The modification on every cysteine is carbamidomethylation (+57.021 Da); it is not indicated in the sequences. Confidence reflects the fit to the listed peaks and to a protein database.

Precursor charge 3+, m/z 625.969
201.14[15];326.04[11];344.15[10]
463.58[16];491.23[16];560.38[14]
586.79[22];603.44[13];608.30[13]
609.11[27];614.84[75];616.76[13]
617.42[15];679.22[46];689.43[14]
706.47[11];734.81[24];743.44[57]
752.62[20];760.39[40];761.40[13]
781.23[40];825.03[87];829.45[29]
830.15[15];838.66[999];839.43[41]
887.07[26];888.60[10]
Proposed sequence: TVN(deam)GFGIDHDILQASCK
Match confidence: 0.40
Alternative assignments: TVNGFGIDHDILQ(deam)ASCK (0.10)
Neutral mass: 1874.885 Da
Explained peaks (first sequence):
201.14[15] <n/a>;326.04[11] <n/a>;344.15[10] <n/a>
463.58[16] <n/a>;491.23[16] <n/a>;560.38[14] <n/a>
586.79[22] <n/a>;603.44[13] <n/a>;608.30[13] <n/a>
609.11[27] <n/a>;614.84[75] <n/a>;616.76[13] <n/a>
617.42[15] <n/a>;679.22[46] <y12^2>;689.43[14] <n/a>
706.47[11] <n/a>;734.81[24] <n/a>;743.44[57] <y13-18^2>
752.62[20] <y13^2>;760.39[40] <n/a>;761.40[13] <n/a>
781.23[40] <y14^2>;825.03[87] <n/a>;829.45[29] <y15-18^2>
830.15[15] <n/a>;838.66[999] <y15^2>;839.43[41] <n/a>
887.07[26] <n/a>;888.60[10] <n/a>

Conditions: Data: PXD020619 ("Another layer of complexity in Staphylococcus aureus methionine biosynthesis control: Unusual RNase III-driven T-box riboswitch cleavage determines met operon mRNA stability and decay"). In terms of species, the sample is from Staphylococcus aureus subsp. aureus str. Newman. Proteins were cut into peptides with trypsin. Fragmented by CID. Fragment m/z values are accurate only to about 0.5.